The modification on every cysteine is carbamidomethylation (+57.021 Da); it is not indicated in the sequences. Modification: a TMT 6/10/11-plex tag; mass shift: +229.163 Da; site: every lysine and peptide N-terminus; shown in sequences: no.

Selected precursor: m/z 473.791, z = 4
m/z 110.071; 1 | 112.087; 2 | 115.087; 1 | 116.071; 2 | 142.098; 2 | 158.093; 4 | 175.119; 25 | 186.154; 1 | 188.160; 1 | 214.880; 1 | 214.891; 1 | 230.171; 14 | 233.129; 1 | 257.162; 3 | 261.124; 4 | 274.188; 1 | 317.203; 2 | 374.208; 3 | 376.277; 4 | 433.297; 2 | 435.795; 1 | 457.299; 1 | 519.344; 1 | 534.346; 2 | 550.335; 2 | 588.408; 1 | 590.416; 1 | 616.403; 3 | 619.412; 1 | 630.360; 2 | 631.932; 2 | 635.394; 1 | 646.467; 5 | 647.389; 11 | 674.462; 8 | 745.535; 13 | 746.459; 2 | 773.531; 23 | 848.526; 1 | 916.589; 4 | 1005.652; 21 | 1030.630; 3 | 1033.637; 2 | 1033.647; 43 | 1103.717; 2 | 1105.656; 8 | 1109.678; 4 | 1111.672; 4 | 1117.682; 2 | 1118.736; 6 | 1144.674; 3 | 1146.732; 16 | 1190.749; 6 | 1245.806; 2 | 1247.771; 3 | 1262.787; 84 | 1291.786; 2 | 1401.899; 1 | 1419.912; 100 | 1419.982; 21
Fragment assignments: y1 +K 376.28 | y2 +G 433.30 | y3 +T 534.35 | y4 +T 635.39 | b4 916.59 | b5 +N 1030.63 | b6 +N 1144.67 | tag ion 230.17
Sequence: LTKDNNLTTGK
Estimated confidence: 0.90
Lower-ranked matches: none
Modified residues: only the fixed ones; Elemental formula: C74[13C]12H149N18[15N]3O25; Theoretical neutral mass: 1891.1347 Da; Protein match: CTP synthase 1 (CTPS1, P17812); Residues: 82-92; Taxon: Homo sapiens; Residues whose order the peaks leave open: L1-D4

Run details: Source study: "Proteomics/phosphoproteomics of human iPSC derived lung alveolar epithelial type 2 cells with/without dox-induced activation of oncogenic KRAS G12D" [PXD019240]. The analysed material came from Homo sapiens. Sample conditions: strain: iPSC line with NKX2-1 GFP and SFTPC tdTomato reporters; material: iPSC-derived alveolar epithelial type 2 cells; genotype: doxycycline-inducible KRAS G12D in AAVS1; extract: whole proteome; tmt mix: doxycycline vs vehicle. Enzymatic digestion was performed using trypsin. For these measurements the instrument was Q Exactive HF-X. The software merged each recognised isotope cluster into one peak at charge 1.